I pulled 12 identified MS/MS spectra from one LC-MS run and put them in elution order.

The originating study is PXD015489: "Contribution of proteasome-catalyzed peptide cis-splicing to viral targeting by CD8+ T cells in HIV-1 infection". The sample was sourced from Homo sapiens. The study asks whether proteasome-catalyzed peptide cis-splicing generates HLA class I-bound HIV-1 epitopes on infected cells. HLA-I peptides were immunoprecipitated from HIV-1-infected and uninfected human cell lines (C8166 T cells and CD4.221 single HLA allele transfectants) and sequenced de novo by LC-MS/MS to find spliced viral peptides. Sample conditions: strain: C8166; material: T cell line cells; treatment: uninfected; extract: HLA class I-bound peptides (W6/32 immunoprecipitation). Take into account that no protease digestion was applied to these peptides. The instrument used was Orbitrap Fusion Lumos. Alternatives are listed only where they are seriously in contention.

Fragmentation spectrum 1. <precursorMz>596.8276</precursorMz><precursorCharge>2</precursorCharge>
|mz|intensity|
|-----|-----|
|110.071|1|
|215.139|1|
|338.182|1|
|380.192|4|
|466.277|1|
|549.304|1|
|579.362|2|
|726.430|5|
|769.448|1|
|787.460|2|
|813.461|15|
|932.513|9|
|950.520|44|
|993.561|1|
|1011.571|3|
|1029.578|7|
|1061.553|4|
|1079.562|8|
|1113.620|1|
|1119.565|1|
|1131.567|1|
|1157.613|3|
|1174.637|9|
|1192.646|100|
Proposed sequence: LEHSFIKRY (prob. 99%)
Ions assigned: 338.182 y2, 466.277 y3, 579.362 y4, 726.430 y5, 813.461 y6, 950.520 y7, 1079.562 y8, 380.192 b3, 1011.571 b8, 932.513 y7-H2O, 1061.553 y8-H2O, 993.561 b8-H2O, 215.139 a2, 1192.646 prec, 110.071 immonium H

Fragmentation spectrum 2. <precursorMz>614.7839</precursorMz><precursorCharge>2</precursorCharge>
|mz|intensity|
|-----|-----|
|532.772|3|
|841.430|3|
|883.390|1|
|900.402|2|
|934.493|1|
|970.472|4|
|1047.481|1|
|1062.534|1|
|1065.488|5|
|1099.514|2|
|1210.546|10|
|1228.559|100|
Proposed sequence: EEERRAEFY (prob. 90%)
Ions assigned: 841.430 y6, 970.472 y7, 1099.514 y8, 1047.481 b8, 883.390 b7-NH3, 1228.559 prec

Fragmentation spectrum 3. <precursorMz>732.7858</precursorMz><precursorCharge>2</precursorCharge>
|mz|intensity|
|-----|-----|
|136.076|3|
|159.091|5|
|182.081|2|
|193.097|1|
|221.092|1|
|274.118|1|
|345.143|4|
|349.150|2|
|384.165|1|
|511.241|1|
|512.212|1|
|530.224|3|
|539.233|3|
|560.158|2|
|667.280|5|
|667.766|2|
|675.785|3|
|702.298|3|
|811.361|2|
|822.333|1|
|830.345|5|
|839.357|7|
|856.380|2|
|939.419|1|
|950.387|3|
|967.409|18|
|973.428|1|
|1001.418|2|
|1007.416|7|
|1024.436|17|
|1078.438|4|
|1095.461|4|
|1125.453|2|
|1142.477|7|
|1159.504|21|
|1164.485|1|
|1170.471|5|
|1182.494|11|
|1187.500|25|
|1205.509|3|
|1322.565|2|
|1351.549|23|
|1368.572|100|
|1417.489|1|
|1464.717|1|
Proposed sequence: SSCADSQSQIM[Oxidation]EY (prob. 90%)
Ions assigned: 182.081 y1, 1001.418 y8, 1187.500 y10, 1007.416 b10, 1170.471 y10-NH3, 136.076 immonium Y

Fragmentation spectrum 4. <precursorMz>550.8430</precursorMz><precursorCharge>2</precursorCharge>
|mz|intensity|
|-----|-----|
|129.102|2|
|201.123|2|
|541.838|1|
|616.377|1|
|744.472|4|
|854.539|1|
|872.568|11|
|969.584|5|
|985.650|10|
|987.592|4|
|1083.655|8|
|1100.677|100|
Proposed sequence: DIKKRLSQL (prob. 99%)
Ions assigned: 616.377 y5, 744.472 y6, 872.568 y7, 985.650 y8, 969.584 b8, 201.123 a2, 541.838 prec-H2O++, 1100.677 prec

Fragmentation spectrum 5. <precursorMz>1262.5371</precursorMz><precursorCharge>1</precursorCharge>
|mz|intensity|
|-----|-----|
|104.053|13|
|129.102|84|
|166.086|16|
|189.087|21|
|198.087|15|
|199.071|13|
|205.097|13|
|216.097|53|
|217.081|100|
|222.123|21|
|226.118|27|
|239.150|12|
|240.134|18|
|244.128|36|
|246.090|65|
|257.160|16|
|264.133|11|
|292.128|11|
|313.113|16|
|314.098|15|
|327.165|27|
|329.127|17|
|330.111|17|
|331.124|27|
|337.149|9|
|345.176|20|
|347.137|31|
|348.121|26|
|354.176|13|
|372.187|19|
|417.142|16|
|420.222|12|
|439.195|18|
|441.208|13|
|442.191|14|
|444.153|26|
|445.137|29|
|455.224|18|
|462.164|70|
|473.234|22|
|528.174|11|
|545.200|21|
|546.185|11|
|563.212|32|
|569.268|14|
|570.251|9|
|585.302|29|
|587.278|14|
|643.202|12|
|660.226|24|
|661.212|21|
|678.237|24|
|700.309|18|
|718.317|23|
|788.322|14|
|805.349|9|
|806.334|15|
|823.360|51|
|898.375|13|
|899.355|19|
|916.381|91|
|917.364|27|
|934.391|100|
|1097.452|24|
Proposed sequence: SEMNTDKQYF (prob. 99%)
Ions assigned: 166.086 y1, 585.302 y4, 217.081 b2, 348.121 b3, 462.164 b4, 563.212 b5, 678.237 b6, 806.334 b7, 934.391 b8, 1097.452 b9, 439.195 y3-H2O, 545.200 b5-H2O, 546.185 b5-NH3, 660.226 b6-H2O, 661.212 b6-NH3, 788.322 b7-H2O, 916.381 b8-H2O, 917.364 b8-NH3, 189.087 a2, 198.087 int NT-H2O, 216.097 int NT, 244.128 int DK, 246.090 int MN, 257.160 int KQ, 264.133 int QY-CO, 292.128 int QY, 313.113 int NTD-H2O, 327.165 int TDK-H2O, 329.127 int MNT-H2O, 331.124 int NTD, 345.176 int TDK, 347.137 int MNT, 372.187 int DKQ, 420.222 int KQY, 473.234 int TDKQ, 104.053 immonium M

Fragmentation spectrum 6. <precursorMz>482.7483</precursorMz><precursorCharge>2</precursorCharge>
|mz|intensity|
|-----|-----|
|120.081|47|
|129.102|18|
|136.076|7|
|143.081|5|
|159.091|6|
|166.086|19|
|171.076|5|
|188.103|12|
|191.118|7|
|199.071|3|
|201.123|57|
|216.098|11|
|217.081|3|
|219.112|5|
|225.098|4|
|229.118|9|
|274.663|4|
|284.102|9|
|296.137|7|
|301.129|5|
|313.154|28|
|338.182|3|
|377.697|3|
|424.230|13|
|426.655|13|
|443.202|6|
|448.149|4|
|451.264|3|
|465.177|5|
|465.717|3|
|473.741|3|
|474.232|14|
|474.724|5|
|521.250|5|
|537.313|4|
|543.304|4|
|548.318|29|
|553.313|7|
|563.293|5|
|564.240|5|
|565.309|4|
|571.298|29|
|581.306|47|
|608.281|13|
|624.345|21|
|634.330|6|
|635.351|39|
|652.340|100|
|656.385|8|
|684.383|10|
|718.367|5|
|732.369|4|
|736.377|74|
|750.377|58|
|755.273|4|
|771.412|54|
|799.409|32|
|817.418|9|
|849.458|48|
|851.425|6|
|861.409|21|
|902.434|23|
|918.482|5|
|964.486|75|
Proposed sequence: DIKSHAFF (prob. 99%)
Ions assigned: 166.086 y1, 313.154 y2, 521.250 y4, 608.281 y5, 736.377 y6, 849.458 y7, 229.118 b2, 581.306 b5, 652.340 b6, 799.409 b7, 718.367 y6-H2O, 563.293 b5-H2O, 634.330 b6-H2O, 201.123 a2, 553.313 a5, 624.345 a6, 771.412 a7, 473.741 prec-H2O++, 474.232 prec-NH3++, 964.486 prec, 191.118 int AF-CO, 219.112 int AF, 225.098 int SH, 296.137 int SHA, 424.230 int KSHA, 443.202 int SHAF, 120.081 immonium F

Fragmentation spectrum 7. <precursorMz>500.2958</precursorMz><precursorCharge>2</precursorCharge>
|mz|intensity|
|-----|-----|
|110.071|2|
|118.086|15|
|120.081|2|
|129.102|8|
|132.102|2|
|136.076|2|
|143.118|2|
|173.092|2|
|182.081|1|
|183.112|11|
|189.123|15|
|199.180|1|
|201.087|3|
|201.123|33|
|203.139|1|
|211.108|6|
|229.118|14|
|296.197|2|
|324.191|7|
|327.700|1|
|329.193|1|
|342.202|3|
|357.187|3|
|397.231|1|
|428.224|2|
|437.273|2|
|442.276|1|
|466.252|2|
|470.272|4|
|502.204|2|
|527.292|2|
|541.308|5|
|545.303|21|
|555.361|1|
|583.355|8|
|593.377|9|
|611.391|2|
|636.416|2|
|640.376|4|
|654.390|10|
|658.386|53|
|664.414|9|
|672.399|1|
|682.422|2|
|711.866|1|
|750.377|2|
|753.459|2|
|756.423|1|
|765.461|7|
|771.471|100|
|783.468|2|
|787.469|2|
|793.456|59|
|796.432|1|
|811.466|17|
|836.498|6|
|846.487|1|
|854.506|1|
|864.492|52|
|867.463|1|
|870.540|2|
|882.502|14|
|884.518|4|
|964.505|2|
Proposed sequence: EVILRAEAV (prob. 99%)
Ions assigned: 118.086 y1, 189.123 y2, 545.303 y5, 658.386 y6, 771.471 y7, 870.540 y8, 229.118 b2, 342.202 b3, 611.391 b5, 682.422 b6, 811.466 b7, 882.502 b8, 527.292 y5-H2O, 640.376 y6-H2O, 753.459 y7-H2O, 211.108 b2-H2O, 324.191 b3-H2O, 437.273 b4-H2O, 593.377 b5-H2O, 664.414 b6-H2O, 793.456 b7-H2O, 397.231 b7-H2O++, 864.492 b8-H2O, 201.123 a2, 783.468 a7, 854.506 a8, 173.092 int AE-CO, 201.087 int AE, 357.187 int RAE, 428.224 int RAEA, 470.272 int LRAE

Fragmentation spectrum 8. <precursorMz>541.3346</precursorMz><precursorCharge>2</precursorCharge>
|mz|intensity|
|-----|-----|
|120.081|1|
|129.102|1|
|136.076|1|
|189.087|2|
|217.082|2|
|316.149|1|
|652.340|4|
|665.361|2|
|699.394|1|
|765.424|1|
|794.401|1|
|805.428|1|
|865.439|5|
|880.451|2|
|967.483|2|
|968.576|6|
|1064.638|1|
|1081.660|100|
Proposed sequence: LLRPRGWAL (prob. 90%)
Ions assigned: 699.394 y6, 968.576 y8, 1081.660 prec
Probably co-isolated: LSDIGSGIRY (2+, m/z 540.79): 316.149 b3, 652.340 y6, 765.424 y7, 880.451 y8, 967.483 y9

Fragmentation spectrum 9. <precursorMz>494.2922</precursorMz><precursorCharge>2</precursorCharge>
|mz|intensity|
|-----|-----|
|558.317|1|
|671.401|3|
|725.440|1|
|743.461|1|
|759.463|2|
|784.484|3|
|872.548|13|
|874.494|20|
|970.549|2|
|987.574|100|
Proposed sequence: DALLRRML (prob. 90%)
Ions assigned: 872.548 y7, 725.440 b6, 558.317 y4-NH3, 671.401 y5-NH3, 784.484 y6-NH3, 987.574 prec

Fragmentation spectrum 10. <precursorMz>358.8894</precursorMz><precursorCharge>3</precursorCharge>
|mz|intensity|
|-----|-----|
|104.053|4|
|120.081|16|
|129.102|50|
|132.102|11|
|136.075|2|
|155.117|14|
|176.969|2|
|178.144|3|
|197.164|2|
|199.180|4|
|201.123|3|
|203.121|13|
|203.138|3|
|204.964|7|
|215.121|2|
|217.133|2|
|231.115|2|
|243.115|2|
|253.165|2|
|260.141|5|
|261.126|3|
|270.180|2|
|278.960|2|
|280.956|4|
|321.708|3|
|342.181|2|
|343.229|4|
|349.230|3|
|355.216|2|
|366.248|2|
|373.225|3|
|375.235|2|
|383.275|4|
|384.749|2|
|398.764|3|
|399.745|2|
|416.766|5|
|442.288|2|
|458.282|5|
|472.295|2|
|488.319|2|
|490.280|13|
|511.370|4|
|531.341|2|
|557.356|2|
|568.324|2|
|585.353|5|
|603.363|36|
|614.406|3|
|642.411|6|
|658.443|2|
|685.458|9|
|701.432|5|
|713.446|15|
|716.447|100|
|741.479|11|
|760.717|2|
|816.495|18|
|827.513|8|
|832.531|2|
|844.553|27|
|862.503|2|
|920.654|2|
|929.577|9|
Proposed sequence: VMKLLRMAL (prob. 99%)
Ions assigned: 132.102 y1, 203.138 y2, 490.280 y4, 603.363 y5, 716.447 y6, 231.115 b2, 472.295 b4, 741.479 b6, 827.513 y7-NH3, 342.181 b3-NH3, 203.121 a2, 260.141 int MK, 373.225 int MKL, 383.275 int LLR, 511.370 int KLLR, 104.053 immonium M

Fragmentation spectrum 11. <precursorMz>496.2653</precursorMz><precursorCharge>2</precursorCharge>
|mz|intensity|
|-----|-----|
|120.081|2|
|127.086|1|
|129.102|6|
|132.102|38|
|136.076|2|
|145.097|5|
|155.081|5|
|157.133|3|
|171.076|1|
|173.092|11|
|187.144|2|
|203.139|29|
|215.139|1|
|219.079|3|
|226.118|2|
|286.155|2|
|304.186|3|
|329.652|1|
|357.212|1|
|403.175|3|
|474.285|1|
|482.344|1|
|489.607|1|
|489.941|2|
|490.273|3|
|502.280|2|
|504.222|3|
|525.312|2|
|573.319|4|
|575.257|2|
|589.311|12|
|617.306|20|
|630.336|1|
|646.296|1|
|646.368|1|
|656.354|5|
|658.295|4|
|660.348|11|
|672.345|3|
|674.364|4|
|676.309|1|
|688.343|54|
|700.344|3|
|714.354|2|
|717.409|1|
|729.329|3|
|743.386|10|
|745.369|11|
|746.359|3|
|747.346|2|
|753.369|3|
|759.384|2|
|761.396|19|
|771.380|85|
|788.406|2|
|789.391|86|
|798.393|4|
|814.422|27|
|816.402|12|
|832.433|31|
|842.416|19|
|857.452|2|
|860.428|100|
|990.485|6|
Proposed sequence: DMRTIATAL (prob. 99%)
Ions assigned: 132.102 y1, 203.139 y2, 304.186 y3, 403.175 b3, 504.222 b4, 617.306 b5, 688.343 b6, 789.391 b7, 860.428 b8, 357.212 y4-H2O, 771.380 b7-H2O, 842.416 b8-H2O, 219.079 a2, 589.311 a5, 660.348 a6, 761.396 a7, 832.433 a8, 145.097 int AT-CO, 155.081 int AT-H2O, 173.092 int AT, 187.144 int TI-CO, 215.139 int TI, 502.280 int MRTI

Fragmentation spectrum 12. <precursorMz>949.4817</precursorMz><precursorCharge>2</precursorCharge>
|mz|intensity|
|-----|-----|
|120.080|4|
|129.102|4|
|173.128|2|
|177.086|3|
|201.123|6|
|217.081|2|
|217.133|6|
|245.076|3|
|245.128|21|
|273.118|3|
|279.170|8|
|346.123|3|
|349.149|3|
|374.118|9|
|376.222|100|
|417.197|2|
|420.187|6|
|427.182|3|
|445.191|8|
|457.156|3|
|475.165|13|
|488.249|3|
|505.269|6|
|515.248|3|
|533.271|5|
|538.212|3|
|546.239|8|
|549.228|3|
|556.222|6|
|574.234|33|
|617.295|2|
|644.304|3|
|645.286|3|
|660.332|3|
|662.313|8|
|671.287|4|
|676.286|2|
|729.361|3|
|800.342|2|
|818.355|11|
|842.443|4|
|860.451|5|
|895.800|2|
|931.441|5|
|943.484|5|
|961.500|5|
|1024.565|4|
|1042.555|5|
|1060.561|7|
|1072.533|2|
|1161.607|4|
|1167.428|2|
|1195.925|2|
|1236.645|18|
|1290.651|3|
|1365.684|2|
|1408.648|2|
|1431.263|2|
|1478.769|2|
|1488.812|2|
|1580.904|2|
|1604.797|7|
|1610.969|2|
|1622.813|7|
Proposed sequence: FSNALEPDFKATSITVTG (prob. 90%)
Ions assigned: 177.086 y2, 1024.565 y10, 1236.645 y12, 1365.684 y13, 1478.769 y14, 349.149 b3, 420.187 b4, 533.271 b5, 662.313 b6, 1622.813 b15, 644.304 b6-H2O, 645.286 b6-NH3, 1604.797 b15-H2O, 120.080 immonium F